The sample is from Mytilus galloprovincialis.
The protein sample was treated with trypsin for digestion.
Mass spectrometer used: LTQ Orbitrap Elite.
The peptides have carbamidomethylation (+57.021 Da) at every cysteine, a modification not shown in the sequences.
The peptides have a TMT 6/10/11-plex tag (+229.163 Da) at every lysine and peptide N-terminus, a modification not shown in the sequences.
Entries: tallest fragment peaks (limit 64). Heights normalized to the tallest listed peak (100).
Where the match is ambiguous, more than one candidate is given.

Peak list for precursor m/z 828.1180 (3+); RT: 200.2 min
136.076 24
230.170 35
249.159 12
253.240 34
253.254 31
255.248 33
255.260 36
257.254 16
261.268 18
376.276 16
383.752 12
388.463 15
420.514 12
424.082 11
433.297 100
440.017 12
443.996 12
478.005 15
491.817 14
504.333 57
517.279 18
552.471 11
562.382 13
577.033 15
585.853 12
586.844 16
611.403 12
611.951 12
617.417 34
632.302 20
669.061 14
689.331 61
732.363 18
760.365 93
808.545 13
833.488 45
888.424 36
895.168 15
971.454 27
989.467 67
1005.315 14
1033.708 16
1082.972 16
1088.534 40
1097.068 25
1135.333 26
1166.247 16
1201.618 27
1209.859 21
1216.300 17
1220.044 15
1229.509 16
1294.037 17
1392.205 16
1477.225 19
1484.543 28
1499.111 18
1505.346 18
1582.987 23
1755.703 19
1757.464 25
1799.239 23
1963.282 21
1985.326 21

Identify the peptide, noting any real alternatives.
TADDGAQTVLYATLSELAGK, probability 0.99

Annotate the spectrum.
433.297,y2
760.365,b6
989.467,b8
689.331,b5
504.333,y3
833.488,y6
1088.534,b9
888.424,b7
230.170,tag ion
617.417,y4
971.454,b8-H2O
1201.618,b10
136.076,immonium Y
632.302,b4
517.279,b3
376.276,y1

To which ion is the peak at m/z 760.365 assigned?
m/z 760.365 represents b6, namely the first 6 residues (TADDGA), charge 1+.

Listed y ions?
y1, y2, y3, y4 and y6.

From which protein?
Uncharacterized protein (MGAL_10B048533, A0A8B6GGM7), residues 276 to 295.